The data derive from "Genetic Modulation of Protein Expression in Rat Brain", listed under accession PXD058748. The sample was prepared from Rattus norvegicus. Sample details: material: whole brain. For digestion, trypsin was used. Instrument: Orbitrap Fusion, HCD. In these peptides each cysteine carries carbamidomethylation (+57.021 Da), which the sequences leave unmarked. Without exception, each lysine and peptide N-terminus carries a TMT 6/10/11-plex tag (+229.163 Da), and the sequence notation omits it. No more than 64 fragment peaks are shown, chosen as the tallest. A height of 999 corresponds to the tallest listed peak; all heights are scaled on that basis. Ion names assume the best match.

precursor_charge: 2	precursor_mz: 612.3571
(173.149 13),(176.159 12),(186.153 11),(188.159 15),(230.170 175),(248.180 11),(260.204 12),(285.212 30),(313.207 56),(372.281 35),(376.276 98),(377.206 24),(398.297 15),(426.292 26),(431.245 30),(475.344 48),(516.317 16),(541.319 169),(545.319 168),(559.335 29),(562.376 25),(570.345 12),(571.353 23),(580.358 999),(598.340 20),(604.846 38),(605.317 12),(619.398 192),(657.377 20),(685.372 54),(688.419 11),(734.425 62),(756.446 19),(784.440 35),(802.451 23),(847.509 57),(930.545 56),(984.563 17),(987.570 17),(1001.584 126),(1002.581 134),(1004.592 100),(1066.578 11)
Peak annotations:
m/z 376.276: y1
m/z 475.344: y2
m/z 562.376: y3
m/z 619.398: y4
m/z 734.425: y5
m/z 847.509: y6
m/z 377.206: b1
m/z 605.317: b3
m/z 426.292: b2-CH4SO
m/z 541.319: b3-CH4SO
m/z 598.340: b4-CH4SO
m/z 685.372: b5-CH4SO
m/z 784.440: b6-CH4SO
m/z 580.358: p-CH4SO^2
m/z 230.170: intact tag
Call: M(ox)LDGSVK (99%)
Mods: oxidation on M1
Molecular formula: C47[13C]8H96N10[15N]2O16S
Theoretical neutral mass: 1222.6997 Da
Mass error: -0.0 ppm
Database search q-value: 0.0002
Source protein: Talin 2 (Tln2, D3ZA84)
Location: 96-102
Stretches of unproven order: none